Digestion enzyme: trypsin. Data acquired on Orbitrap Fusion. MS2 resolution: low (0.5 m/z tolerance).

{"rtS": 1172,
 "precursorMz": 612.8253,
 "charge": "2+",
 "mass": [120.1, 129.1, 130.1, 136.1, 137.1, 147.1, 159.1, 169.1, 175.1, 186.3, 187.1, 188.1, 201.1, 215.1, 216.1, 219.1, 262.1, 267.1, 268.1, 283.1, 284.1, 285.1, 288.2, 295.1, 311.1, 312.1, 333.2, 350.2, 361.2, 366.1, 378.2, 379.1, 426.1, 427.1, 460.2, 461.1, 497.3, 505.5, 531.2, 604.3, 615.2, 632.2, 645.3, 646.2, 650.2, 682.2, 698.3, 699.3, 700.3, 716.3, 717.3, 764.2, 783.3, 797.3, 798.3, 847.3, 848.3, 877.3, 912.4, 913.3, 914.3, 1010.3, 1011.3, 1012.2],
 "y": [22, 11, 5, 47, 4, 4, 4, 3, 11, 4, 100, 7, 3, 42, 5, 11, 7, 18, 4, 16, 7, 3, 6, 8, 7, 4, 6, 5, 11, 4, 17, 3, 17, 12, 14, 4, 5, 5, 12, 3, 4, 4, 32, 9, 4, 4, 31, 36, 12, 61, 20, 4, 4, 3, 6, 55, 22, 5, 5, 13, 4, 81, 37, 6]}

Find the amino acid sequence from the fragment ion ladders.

The uncharged mass of the precursor at m/z 612.8253 (2+) is 1223.636 Da.

y ions in order from the C-terminus, measured from water plus a proton (19.018):
y1 175.1: +156.1 = R
y2 262.1: +87.0 = S
y3 361.2: +99.1 = V
y4 460.2: +99.0 = V
y5 531.2: +71.0 = A
y6 645.3: +114.1 = N
y7 716.3: +71.0 = A
y8 847.3: +131.0 = M
y9 1010.3: +163.0 = Y
Going from the last y ion to the whole peptide (MH+): 214.3 = possibly D + V, or L/I + T (order not shown)

b series, N-terminal residue first, counted from a proton (1.007):
b2 215.1: +214.1 = possibly D + V, or L/I + T (order not shown)
b3 378.2: +163.1 = Y

Together the steps give [214.1 Da]YMANAVVSR, with each open stretch written as its mass.

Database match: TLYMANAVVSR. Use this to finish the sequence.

The gap of 214.1 is TL, calculated 214.132.
Total: 1223.633 Da calculated, 1223.636 Da from the precursor.

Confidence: 99%
Annotated peaks: 136.1: Imm-Y; 175.1: y1; 187.1: a2; 215.1: b2; 262.1: y2; 361.2: y3; 378.2: b3; 379.1: b3 iso1; 460.2: y4; 461.1: y4 iso1; 531.2: y5; 645.3: y6; 646.2: y6 iso1; 699.3: y7-NH3; 700.3: y7-NH3 iso1; 716.3: y7; 717.3: y7 iso1; 847.3: y8; 848.3: y8 iso1; 1010.3: y9; 1011.3: y9 iso1